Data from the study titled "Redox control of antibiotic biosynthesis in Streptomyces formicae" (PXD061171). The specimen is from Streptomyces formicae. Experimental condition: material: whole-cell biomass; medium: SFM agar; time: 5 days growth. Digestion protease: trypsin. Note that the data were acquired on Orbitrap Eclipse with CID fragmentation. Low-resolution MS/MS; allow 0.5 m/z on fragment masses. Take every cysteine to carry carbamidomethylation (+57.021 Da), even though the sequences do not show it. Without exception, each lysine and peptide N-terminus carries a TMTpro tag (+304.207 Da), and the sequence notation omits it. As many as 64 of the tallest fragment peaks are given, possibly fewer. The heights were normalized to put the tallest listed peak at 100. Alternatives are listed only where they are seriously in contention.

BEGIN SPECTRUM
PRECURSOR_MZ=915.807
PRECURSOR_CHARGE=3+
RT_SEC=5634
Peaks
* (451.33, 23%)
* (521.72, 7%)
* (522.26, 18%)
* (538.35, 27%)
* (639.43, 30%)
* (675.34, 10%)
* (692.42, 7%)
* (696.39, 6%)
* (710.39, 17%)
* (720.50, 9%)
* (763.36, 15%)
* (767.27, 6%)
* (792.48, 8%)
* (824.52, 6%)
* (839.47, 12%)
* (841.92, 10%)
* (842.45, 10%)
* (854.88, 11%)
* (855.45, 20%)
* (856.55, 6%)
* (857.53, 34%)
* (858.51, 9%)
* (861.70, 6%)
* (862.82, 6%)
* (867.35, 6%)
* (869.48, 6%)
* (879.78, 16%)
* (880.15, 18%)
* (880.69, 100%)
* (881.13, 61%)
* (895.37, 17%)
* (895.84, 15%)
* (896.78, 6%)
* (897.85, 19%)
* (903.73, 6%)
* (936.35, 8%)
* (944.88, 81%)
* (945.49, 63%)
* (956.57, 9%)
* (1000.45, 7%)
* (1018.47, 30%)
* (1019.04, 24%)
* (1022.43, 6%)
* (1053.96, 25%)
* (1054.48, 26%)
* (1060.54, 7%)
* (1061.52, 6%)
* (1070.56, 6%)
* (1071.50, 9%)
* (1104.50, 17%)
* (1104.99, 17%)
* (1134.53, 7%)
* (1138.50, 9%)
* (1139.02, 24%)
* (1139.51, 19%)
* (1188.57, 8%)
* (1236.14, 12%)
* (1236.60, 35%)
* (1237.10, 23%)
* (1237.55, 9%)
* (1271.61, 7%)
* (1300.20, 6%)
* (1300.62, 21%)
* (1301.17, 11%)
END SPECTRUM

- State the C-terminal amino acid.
  Residue: lysine (K).

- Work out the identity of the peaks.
  y1 +K: 451.33
y2 +S: 538.35
y3 +T: 639.43
y4 +A: 710.39
y5 +F: 857.53
y6 +V: 956.57
b6: 869.48
b7 +M: 1000.45
b8 +A: 1071.50
b10 +AE: 1271.61
b14^2: 895.37
b15^2 +V: 944.88
b16^2 +F: 1018.47
b17^2 +A: 1053.96
b18^2 +T: 1104.50
y4-H2O: 692.42
y5-H2O: 839.47
b19-H2O^2: 1139.02
y5+i: 858.51

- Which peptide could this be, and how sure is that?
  {"AFTTGSMAAEDFQQVFATSK": "firm"}

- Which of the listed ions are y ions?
  y1, y2, y3, y4, y5 and y6.

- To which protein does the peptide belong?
  SseB protein N-terminal domain-containing protein (KY5_4146, A0A291QCG0), residues 55 to 74.

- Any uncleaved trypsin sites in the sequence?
  The peptide contains none.

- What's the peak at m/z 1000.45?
  Identity of m/z 1000.45: b7 - the first 7 residues (AFTTGSM), charge 1+.